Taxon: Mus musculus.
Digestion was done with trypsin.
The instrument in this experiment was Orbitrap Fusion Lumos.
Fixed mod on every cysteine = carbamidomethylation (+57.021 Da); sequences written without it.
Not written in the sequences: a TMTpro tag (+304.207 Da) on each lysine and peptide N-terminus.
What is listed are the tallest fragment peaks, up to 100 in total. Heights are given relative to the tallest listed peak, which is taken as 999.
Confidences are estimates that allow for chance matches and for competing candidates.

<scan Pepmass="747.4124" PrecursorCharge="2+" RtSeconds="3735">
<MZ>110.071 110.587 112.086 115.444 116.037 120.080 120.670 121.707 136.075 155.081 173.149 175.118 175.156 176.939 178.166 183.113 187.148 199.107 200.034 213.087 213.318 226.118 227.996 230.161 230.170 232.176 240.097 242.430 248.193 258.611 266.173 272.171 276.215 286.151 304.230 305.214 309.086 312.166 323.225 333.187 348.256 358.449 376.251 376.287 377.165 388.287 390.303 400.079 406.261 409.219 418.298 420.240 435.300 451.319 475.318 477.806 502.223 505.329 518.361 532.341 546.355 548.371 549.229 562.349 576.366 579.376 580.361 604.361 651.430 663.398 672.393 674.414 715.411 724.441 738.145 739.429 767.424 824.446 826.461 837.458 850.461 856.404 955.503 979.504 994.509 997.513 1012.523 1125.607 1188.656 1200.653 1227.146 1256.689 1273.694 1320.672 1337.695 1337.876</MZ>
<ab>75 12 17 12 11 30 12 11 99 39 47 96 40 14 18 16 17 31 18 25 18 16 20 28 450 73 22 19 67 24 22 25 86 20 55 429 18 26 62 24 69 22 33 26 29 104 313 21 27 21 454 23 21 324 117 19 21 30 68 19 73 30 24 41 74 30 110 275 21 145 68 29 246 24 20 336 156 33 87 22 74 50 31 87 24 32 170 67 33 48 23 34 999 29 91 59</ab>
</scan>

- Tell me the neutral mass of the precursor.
  With 1.00728 as the proton mass, (m/z − 1.00728) × 2 = 1492.810 Da.

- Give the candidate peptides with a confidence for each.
  LGEYM[+15.9949]EK (98%)

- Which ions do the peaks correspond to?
  418.298 -> b_1; 305.214 -> tag ion; 739.429 -> a_4; 451.319 -> y_1; 390.303 -> a_1; 604.361 -> b_3; 715.411 -> prec-CH4SO^2; 1012.523 -> y_6-CH4SO; 767.424 -> b_4; 663.398 -> y_3-CH4SO; 475.318 -> b_2; 580.361 -> y_2; 136.075 -> imm. Y; 979.504 -> b_6-CH4SO; 826.461 -> y_4-CH4SO; 576.366 -> a_3; 850.461 -> b_5-CH4SO; 562.349 -> y_2-H2O; 955.503 -> y_5-CH4SO